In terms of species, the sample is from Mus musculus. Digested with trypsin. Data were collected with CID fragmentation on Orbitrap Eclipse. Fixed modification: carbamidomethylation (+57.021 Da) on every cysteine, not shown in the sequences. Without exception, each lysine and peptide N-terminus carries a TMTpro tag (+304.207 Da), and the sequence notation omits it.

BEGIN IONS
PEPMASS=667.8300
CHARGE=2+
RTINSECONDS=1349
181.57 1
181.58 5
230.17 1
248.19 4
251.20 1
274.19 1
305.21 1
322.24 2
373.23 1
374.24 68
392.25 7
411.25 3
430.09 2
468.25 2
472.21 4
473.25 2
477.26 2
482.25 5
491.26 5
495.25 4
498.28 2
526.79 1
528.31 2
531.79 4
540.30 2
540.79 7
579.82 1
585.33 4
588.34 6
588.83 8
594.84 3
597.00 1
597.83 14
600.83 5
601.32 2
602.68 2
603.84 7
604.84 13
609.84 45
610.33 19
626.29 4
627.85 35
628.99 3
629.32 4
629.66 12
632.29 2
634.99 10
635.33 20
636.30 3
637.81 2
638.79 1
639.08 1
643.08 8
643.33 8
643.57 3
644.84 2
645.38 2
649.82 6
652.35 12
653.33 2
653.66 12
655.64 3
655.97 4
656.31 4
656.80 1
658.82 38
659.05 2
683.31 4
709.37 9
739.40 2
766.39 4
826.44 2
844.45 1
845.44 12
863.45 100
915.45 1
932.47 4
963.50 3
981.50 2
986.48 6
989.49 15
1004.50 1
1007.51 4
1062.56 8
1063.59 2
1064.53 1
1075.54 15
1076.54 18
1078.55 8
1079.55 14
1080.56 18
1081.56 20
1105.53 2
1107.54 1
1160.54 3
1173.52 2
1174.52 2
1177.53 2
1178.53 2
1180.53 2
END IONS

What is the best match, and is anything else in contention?
S(ph)PGGPGSHVR
Certainty: confident

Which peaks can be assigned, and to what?
y_9 863.45 | parent-H2O^2 658.82 | y_6 652.35 | y_9-H2O 845.44 | y_7 709.37 | b_9-H3PO4 1062.56 | b_8-H3PO4^2 482.25 | b_4-H3PO4 585.33 | b_9-H3PO4^2 531.79 | y_8 766.39 | b_3 626.29 | b_1 472.21 | b_4 683.31 | b_9 1160.54 | b_8-H3PO4 963.50 | y_3 411.25 | b_3-H3PO4 528.31 | y_4 498.28 | b_7-H3PO4 826.44 | b_6-H3PO4 739.40 | tag ion 305.21 | y_2 274.19